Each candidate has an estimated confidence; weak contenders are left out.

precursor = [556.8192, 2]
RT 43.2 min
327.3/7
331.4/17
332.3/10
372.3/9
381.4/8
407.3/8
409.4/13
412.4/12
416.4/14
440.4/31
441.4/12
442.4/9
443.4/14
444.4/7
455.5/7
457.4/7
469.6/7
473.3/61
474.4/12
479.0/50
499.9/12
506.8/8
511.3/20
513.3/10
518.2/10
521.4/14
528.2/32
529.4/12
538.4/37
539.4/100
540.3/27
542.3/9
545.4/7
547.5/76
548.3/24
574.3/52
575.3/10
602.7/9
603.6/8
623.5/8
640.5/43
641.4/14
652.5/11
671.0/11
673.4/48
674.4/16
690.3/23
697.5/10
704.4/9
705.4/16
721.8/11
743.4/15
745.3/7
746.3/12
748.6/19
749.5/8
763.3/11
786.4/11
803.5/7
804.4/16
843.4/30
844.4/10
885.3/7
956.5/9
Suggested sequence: GVLGLVTGPDGK
Confidence in the match: secure
Monoisotopic mass: 1111.6237 Da; Precursor error: +0.1 ppm; Matched intensity: 59%; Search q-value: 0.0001; Precursor neutral mass: 1111.624 Da; Order not shown by the fragments: P9-K12
Peak annotations: 327.3 b4 | 416.4 y4 | 440.4 b5 | 441.4 b5 13C | 473.3 y5 | 474.4 y5 13C | 479.0 y10++ | 521.4 b6-H2O | 528.2 y11++ | 539.4 b6 | 540.3 b6 13C | 547.5 prec-H2O++ | 574.3 y6 | 575.3 y6 13C | 623.5 b7-NH3 | 640.5 b7 | 641.4 b7 13C | 673.4 y7 | 674.4 y7 13C | 697.5 b8 | 786.4 y8 | 843.4 y9 | 844.4 y9 13C | 956.5 y10

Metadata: The analysed material came from Chlamydomonas reinhardtii. Digestion enzyme: trypsin. Frag. method: CID. The fragment scans are low resolution (about ±0.5 m/z).